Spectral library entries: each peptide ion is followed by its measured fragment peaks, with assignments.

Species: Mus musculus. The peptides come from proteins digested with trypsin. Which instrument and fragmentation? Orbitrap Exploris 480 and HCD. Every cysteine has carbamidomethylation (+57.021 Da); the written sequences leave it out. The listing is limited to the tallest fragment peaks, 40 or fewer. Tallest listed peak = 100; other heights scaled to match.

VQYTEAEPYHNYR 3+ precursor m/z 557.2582
110.071; 32 = immonium H
117.102; 33
120.081; 18
129.102; 16
136.075; 56 = immonium Y
147.113; 11
157.133; 19
175.119; 25 = y1
185.128; 11
192.102; 9
194.080; 8
200.139; 13 = a2
201.087; 9 = int. EA
211.107; 16 = b2-NH3
228.134; 34 = b2
231.096; 15 = int. TE
237.122; 10 = int. YT-CO
247.107; 23 = int. YT-H2O
265.117; 8 = int. YT
302.135; 12 = int. TEA
376.149; 12
416.262; 11
425.203; 29 = y6++
452.224; 13 = y3
463.229; 14
480.718; 12 = y7-H2O++
579.327; 10
589.283; 24 = y4
613.343; 14
624.782; 8
625.809; 16
694.339; 43
743.872; 35
752.347; 12 = y5
773.371; 8
849.399; 100 = y6
885.351; 8
978.439; 16 = y7
1049.481; 22 = y8
1178.520; 14 = y9
Reliability: 99%

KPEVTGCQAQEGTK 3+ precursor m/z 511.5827
110.071; 32
116.016; 37
129.102; 76 = y1-H2O
130.086; 17 = y1-NH3
133.043; 66 = immonium C(cam)
147.113; 31 = y1
178.064; 11
189.086; 15
200.103; 11 = int. QA
226.155; 14 = b2
227.102; 15 = int. PE
248.161; 11 = y2
297.665; 13 = b6-H2O++
305.182; 44 = y3
315.185; 14
326.172; 16 = int. PEV
355.199; 11 = b3
372.188; 15 = y7-H2O++
416.222; 16
434.226; 38 = y4
454.265; 34 = b4
486.304; 22
494.169; 12
537.305; 14 = b5-H2O
544.272; 29 = y5-H2O
545.258; 44 = y5-NH3
555.315; 40 = b5
562.282; 35 = y5
594.321; 12 = b6-H2O
612.335; 70 = b6
629.361; 40
633.320; 100 = y6
639.318; 12
681.355; 18
702.337; 12
744.350; 59 = y7-NH3
761.380; 28 = y7
772.365; 37 = b7
900.424; 11 = b8
901.431; 17
Reliability: 99%

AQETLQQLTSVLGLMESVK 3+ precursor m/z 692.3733
129.102; 8 = y1-H2O
130.086; 6 = y1-NH3
147.113; 12 = y1
159.112; 9
183.076; 18 = b2-NH3
200.103; 38 = b2
240.098; 6
242.149; 9 = int. LQ
246.181; 6 = y2
257.126; 8 = int. QQ
261.090; 9 = int. ME
325.187; 6 = int. TLQ-H2O
326.169; 6
329.145; 11 = b3
333.213; 18 = y3
336.171; 6
343.196; 7 = int. TLQ
370.208; 6 = int. LQQ
400.200; 10
412.179; 6 = b4-H2O
430.191; 10 = b4
454.228; 9
462.256; 15 = y4
498.258; 7
525.265; 11 = b5-H2O
543.275; 16 = b5
593.296; 26 = y5
600.295; 7
671.336; 13 = b6
706.379; 15 = y6
763.400; 100 = y7
782.370; 9 = b7-NH3
799.393; 27 = b7
876.484; 55 = y8
912.479; 11 = b8
975.555; 12 = y9
1062.583; 20 = y10
1064.550; 10
1082.550; 7 = b10-H2O
1163.632; 19 = y11
Reliability: 99%

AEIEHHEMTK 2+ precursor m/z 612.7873
110.071; 91 = immonium H
129.102; 100 = y1-H2O
130.086; 14 = y1-NH3
147.113; 27 = y1
155.093; 13
173.092; 14 = a2
175.120; 10
201.088; 17 = b2
208.109; 11
209.092; 11
226.119; 20
227.789; 12
249.098; 15
266.125; 28
475.253; 9
485.232; 11
492.210; 23
500.217; 9
504.234; 11 = y8-NH3++
512.749; 22 = y8++
517.229; 14
549.280; 47
563.763; 14
572.270; 9
581.277; 78
645.302; 14 = y5
668.288; 12
749.313; 12
751.330; 9
782.364; 9 = y6
815.333; 11
832.431; 28
846.371; 11 = b7
895.429; 12
896.425; 31
919.415; 50
960.454; 26
983.416; 37
1024.487; 26 = y8
1033.461; 9
Reliability: 99%